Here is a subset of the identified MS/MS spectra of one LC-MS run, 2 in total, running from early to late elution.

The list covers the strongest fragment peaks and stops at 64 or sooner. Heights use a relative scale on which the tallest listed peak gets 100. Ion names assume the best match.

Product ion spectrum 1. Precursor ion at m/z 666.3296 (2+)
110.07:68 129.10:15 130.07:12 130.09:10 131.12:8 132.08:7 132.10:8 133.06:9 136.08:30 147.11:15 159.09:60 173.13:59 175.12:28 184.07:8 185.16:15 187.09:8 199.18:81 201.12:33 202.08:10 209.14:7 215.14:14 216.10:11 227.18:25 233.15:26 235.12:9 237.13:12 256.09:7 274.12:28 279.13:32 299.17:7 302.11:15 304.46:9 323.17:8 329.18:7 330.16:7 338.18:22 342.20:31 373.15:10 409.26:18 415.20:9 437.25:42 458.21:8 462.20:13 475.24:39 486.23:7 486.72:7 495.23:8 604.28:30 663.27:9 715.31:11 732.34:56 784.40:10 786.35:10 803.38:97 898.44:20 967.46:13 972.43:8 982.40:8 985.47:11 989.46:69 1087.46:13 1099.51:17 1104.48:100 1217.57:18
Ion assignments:
ion	m/z
y1	175.12
y2	338.18
y3	475.24
y4	604.28
y5	732.34
y6	803.38
y7	989.46
y7^2+	495.23
y8	1104.48
y9	1217.57
b2	227.18
b3	342.20
y3-NH3	458.21
y5-NH3	715.31
y6-NH3	786.35
y7-NH3	972.43
y7-NH3^2+	486.72
y8-NH3	1087.46
a2	199.18
int DW-CO	274.12
int DW	302.11
int DWA	373.15
int LDW	415.20
int LDWA	486.23
H immonium	110.07
Y immonium	136.08
W immonium	159.09
Plausible peptides:
#1 ILDWAQEHYR at M+1 - 99%

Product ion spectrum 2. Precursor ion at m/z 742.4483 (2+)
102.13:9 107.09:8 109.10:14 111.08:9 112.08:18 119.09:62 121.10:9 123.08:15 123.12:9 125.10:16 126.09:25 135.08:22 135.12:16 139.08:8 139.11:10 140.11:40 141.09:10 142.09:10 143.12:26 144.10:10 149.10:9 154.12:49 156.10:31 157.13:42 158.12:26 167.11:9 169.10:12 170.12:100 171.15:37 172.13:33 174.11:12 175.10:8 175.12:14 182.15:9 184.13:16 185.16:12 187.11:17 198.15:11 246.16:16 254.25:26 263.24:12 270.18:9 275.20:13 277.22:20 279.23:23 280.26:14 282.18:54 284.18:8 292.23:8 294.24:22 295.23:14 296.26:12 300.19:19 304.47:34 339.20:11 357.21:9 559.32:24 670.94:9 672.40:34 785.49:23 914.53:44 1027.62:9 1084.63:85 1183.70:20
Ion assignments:
ion	m/z
y1	175.12
y2	246.16
y5	559.32
y6	672.40
y7	785.49
y8	914.53
y9	1027.62
y10	1084.63
y11	1183.70
b2	187.11
b3	300.19
b2-H2O	169.10
b3-H2O	282.18
int LVG	270.18
int SLVG	357.21
Plausible peptides:
#1 VSLVGIELLAIEAR at M+1 - 99%

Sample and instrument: Organism of origin: Dolichospermum flos-aquae 04-10. Purified native gas vesicles in HEPES cross-linked with BS3 or DSSO, quenched with Tris, S-Trap trypsin digestion; nanoLC C18 Aurora column, 43 min gradient, positive mode DDA top-12 on Q Exactive HF. Sample conditions: material: purified gas vesicles; treatment: cross-linker BS3. The protease used was trypsin. How were the spectra acquired? On Q Exactive HF, using HCD.